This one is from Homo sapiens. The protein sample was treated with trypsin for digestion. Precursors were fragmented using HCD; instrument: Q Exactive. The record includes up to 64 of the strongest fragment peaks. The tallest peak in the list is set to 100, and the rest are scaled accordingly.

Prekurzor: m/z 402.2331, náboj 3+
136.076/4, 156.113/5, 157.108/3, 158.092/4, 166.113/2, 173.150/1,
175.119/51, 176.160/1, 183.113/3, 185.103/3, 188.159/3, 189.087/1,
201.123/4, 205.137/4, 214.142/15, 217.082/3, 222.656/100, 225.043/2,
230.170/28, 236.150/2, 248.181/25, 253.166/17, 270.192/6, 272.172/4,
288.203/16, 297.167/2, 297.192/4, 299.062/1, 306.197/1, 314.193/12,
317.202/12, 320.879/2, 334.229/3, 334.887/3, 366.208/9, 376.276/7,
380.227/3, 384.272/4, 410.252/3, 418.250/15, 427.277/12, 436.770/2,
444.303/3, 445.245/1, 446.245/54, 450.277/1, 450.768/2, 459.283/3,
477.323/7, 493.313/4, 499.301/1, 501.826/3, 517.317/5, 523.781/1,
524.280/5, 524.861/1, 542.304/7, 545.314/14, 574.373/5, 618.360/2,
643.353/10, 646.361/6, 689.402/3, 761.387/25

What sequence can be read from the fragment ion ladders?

The precursor ion (m/z 402.2331, charge 3+) has a neutral mass of 1203.677 Da.

b series, read from the N-terminus, starting from a proton (1.007):
b1 317.202: +316.195 = S with the terminal +229.16
b2 446.245: +129.043 = E
b3 545.314: +99.069 = V
b4 646.361: +101.047 = T
b5 761.387: +115.026 = D
Mass difference, last b ion to MH+ minus H2O: 425.29 = residues left unassigned

From these steps alone: (tmt)-SEVTD{425.29}.

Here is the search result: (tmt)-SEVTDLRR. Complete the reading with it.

Gap 425.29 -> LRR (425.286)
Whole peptide: calculated 1203.677 Da, measured 1203.677.

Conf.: high
Annotated peaks: y1 (175.119), y2++ (166.113), y3 (444.303), y3++ (222.656), y6++ (380.227), b1 (317.202), b2 (446.245), b3 (545.314), b4 (646.361), b5 (761.387), y1-H2O (157.108), y1-NH3 (158.092), y2-NH3 (314.193), y3-NH3 (427.277), y3-NH3++ (214.142), y4-NH3 (542.304), y5-NH3 (643.353), a2 (418.250), a3 (517.317), internal VT-H2O (183.113), internal TD-CO (189.087), internal VT (201.123), internal TD (217.082), internal LR (270.192), whole tag (230.170)